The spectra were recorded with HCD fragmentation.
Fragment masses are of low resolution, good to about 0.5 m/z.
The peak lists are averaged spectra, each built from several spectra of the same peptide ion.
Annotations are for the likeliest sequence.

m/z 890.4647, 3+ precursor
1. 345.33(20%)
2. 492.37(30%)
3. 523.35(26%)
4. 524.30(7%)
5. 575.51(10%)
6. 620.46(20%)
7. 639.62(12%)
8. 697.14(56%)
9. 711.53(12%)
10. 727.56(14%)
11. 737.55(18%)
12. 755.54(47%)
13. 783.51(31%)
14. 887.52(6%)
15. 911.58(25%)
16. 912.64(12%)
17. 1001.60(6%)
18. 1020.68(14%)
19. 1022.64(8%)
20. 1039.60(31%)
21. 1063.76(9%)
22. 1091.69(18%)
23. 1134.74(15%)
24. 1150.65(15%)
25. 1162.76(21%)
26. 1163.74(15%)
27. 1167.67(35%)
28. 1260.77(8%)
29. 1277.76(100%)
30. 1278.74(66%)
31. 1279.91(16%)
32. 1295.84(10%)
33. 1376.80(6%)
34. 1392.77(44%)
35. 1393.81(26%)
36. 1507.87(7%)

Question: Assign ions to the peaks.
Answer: y(3) 345.33; y(4) 492.37; y(5) 620.46; y(6) 783.51; y(7) 911.58; y(8) 1039.60; y(9) 1167.67; y(10) 1295.84; y(11) 1392.77; y(11)^2+ 697.14; y(12) 1507.87; b(7) 755.54; b(10) 1020.68; b(11) 1091.69; b(12) 1162.76; b(13)^2+ 639.62; y(8)-NH3 1022.64; y(9)-NH3 1150.65; b(7)-H2O 737.55; b(13)-NH3 1260.77; a(7) 727.56; a(11) 1063.76; a(12) 1134.74; b(13) or y(10)-H2O 1277.76; y(7) iso1 912.64; b(12) iso1 1163.74; y(11) iso1 1393.81

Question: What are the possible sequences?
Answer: {"RPLLSSTPPAAADPQQQQYQFLGR": "very strong, 99%"}

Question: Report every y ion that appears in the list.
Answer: y3, y4, y5, y6, y7, y8, y9, y10, y11 and y12.